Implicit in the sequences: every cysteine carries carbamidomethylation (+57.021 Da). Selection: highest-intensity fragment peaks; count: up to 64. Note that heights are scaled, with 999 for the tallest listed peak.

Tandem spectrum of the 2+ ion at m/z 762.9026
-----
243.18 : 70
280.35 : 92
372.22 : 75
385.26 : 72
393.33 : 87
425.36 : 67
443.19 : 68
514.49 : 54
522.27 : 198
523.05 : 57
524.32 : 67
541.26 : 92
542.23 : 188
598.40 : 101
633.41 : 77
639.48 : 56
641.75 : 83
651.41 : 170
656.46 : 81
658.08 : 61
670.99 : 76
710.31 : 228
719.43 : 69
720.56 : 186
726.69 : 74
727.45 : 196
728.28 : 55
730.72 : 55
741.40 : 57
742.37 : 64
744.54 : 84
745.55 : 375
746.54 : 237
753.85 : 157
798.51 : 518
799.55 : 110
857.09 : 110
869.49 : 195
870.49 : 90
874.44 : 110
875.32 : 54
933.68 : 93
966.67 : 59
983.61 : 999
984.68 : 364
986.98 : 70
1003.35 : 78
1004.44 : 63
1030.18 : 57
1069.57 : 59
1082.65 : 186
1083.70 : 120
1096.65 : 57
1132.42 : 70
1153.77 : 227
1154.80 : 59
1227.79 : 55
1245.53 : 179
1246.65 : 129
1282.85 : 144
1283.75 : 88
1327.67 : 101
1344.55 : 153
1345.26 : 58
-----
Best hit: IEEAVNAFEELVR[Label:13C(6)]
Est. probability: 99%
Other contenders: none found
Modifications: a heavy SILAC label on R13
Elemental formula: C61[13C]6H107N17O23
Calculated mass: 1523.7927 Da
Intensity explained: 74%
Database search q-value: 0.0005
Neutral mass: 1523.791 Da
Residues whose order the peaks leave open: I1-E2
Assignments: y8 983.61, y6 798.51, y8 isotope 984.68, b7-NH3 710.31, y10 1153.77, y4 522.27, b7 727.45, y7 869.49, b5 542.23, y9 1082.65, b11 1245.53, y5 651.41, parent-H2O++ 753.85, b12 1344.55, y11 1282.85, b11 isotope 1246.65, y9 isotope 1083.70, b8 874.44, y6 isotope 799.55, b12-NH3 1327.67, y2 280.35, y7 isotope 870.49, y11 isotope 1283.75, y3 393.33, y11++ 641.75, b6 656.46, b9 1003.35, y5-H2O 633.41, b3 372.22, b2 243.18, b10 1132.42, b4 443.19, b5-H2O 524.32, b4-H2O 425.36, b9 isotope 1004.44, y8-NH3 966.67, y10 isotope 1154.80, b6-NH3 639.48, b7 isotope 728.28, b11-H2O 1227.79, a5 514.49, b8 isotope 875.32

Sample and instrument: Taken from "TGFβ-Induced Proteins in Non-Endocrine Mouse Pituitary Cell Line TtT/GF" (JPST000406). Sampled organism(s): Mus musculus. The sample: strain: TtT/GF; material: cultured cells; silac mix: vehicle (light) and TGFβ (heavy); fraction: fraction 2. Proteins were cut into peptides with trypsin. The instrument used was LTQ Orbitrap. Fragment masses are of low resolution, good to about 0.5 m/z.